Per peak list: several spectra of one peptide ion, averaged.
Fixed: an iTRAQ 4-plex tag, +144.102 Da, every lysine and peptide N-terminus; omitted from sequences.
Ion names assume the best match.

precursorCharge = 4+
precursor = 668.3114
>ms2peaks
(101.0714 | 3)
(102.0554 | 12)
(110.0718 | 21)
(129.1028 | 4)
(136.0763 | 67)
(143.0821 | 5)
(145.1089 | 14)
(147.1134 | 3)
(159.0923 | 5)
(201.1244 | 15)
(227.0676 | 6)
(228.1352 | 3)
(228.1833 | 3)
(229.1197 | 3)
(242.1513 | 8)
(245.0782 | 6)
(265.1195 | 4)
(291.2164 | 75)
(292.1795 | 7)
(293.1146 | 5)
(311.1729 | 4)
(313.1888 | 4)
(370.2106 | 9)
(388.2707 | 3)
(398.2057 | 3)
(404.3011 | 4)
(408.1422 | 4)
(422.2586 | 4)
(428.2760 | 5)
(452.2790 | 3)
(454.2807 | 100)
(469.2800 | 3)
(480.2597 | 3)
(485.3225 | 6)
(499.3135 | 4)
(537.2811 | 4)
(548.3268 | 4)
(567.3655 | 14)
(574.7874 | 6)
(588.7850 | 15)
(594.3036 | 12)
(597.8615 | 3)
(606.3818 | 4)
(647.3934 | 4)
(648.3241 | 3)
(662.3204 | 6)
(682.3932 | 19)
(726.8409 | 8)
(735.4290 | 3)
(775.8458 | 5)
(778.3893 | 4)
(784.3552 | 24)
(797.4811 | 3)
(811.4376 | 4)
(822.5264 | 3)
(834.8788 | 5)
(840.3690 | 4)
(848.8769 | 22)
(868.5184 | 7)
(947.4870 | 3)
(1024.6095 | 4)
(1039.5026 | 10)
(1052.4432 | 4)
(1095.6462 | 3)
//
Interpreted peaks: 291.2164: y1, 454.2807: y2, 567.3655: y3, 682.3932: y4, 811.4376: y5, 292.1795: b1, 480.2597: b3, 537.2811: b4, 594.3036: b5, 778.3893: b7, 1039.5026: b9, 588.7850: b10 2+, 662.3204: b11 2+, 726.8409: b12 2+, 784.3552: b13 2+, 848.8769: b14 2+, 1052.4432: b17 2+, 775.8458: b13-NH3 2+, 840.3690: b14-NH3 2+, 201.1244: int DI-CO, 227.0676: int ED-H2O, 229.1197: int DI, 245.0782: int ED, 265.1195: int EY-CO, 293.1146: int EY, 408.1422: int DEY, 102.0554: Imm-E, 110.0718: Imm-H, 136.0763: Imm-Y, 145.1089: whole tag
Matches: {"FTSGGPSFNHFEDEYEDIYK": 0.99}
Modifications: only the fixed ones; Intensity explained: 78%; Bonds covered: 16 of 19

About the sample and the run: Sample from Plasmodium falciparum. Acquired with HCD fragmentation.